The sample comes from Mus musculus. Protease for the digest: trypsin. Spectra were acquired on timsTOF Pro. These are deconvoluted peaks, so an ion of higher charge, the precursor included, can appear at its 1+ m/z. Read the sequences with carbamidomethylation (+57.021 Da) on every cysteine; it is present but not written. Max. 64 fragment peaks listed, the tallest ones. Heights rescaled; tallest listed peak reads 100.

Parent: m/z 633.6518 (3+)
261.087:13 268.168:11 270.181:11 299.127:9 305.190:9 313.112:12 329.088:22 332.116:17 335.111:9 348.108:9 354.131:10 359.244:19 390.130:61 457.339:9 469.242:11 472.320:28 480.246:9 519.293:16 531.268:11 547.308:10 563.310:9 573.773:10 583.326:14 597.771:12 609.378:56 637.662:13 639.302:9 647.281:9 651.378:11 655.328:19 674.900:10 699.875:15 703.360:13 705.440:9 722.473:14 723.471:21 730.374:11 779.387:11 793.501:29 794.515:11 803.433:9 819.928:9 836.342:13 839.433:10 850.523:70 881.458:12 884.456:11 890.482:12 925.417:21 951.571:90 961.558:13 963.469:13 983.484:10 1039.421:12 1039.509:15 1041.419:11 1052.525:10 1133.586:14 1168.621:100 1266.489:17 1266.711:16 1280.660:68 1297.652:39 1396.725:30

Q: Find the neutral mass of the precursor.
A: It is 1897.934 Da, since (m/z − 1.00728) × 3 gives that value.

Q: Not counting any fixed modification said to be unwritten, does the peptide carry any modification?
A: No modifications to list.

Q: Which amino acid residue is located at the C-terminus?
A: Residue: arginine (R).

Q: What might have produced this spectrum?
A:
  MEEIVEGCTGALHILAR (prob. 99%)

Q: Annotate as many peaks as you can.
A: 359.244: y3, 472.320: y4, 609.378: y5, 305.190: y5++, 722.473: y6, 793.501: y7, 850.523: y8, 951.571: y9, 1168.621: y11, 1297.652: y12, 1396.725: y13, 819.928: y15++, 884.456: y16++, 261.087: b2, 390.130: b3, 705.440: y6-NH3, 547.308: y10-H2O++

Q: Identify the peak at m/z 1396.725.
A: What appears at m/z 1396.725 is y13, namely the last 13 residues (VEGCTGALHILAR), charge 1+.

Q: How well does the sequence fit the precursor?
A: Calculated m/z 633.6536 implies an error of -2.9 ppm.

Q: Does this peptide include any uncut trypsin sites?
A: No site was missed.

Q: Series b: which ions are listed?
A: b2 and b3.